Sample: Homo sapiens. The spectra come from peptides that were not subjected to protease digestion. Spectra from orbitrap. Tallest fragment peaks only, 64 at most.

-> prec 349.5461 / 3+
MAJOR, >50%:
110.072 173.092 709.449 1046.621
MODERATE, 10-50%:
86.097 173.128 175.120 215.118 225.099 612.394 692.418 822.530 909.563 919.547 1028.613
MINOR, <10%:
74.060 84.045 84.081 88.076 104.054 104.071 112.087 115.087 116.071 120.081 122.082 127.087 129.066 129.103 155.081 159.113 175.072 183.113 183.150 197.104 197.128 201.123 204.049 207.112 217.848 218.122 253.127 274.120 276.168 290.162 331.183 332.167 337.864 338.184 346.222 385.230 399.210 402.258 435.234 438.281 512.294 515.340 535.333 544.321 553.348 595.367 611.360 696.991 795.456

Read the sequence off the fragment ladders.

Precursor m/z 349.5461 at 3+ works out to 1045.616 Da neutral mass.

y ions, from the C-terminus, starting at water plus a proton (19.018):
y1 175.120: +156.102 = R
y3 402.258: +227.138 = a gap that fits A + R, or L/I + N, or Q + V (order open)
y4 515.340: +113.082 = L/I
y5 612.394: +97.054 = P
y6 709.449: +97.055 = P
y7 822.530: +113.081 = L/I
y8 909.563: +87.033 = S
From: last y ion; to: whole peptide (MH+); difference: 137.06 = H

We read the b series from the N-terminus, starting from a proton (1.007):
b2 225.099: +224.092 = a gap that fits H + S (order open)
b3 338.184: +113.085 = L/I
b4 435.234: +97.050 = P

Partial sequence: HSLPPL[227.138]R. L = Leu or Ile.

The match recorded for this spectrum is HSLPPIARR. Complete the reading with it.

AR accounts for the 227.138 gap (calc. 227.138).
Its calculated mass is 1045.614 Da, and the precursor gives 1045.616.

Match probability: 99%
Marked peaks: 175.120 = y1, 402.258 = y3, 515.340 = y4, 612.394 = y5, 709.449 = y6, 822.530 = y7, 909.563 = y8, 225.099 = b2, 338.184 = b3, 435.234 = b4, 218.122 = b4^2, 385.230 = y3-NH3, 595.367 = y5-NH3, 692.418 = y6-NH3, 197.104 = a2, 1046.621 = prec, 173.128 = internal-SL-CO, 183.113 = internal-SL-H2O, 201.123 = internal-SL, 438.281 = internal-PIAR, 535.333 = internal-PPIAR, 86.097 = immonium L/I, 110.072 = immonium H, 112.087 = immonium R-NH3